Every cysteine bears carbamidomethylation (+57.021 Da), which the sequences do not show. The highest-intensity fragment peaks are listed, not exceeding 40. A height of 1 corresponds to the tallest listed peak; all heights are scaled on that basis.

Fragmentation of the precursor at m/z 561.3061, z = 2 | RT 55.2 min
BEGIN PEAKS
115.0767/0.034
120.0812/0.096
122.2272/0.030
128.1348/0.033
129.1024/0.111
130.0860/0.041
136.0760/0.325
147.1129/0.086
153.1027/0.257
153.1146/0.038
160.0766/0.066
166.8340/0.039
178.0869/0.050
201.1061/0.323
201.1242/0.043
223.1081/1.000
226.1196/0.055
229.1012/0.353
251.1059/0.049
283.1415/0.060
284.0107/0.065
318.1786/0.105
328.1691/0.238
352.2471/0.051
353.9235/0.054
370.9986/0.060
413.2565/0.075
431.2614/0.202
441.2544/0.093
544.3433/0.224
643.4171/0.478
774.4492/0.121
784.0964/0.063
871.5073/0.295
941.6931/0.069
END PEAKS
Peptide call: SYPMVLLGNK
Confidence: 99%
Chemical formula: C51H84N12O14S | Theoretical neutral mass: 1120.5951 Da | Mass error: +2.3 ppm | Protein match: Ras-related protein Rab-7b (RAB7B, Q96AH8) | Taxon: Homo sapiens
Interpreted peaks:
129.1024	y1-H2O
130.0860	y1-NH3
136.0760	imm(Y)
147.1129	y1
201.1061	int PM-CO
223.1081	a2
229.1012	int PM
251.1059	b2
318.1786	y3
328.1691	int PMV
431.2614	y4
441.2544	int PMVL
544.3433	y5
643.4171	y6
774.4492	y7
871.5073	y8

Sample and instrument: The sample derives from Homo sapiens. Precursor fragmentation: HCD.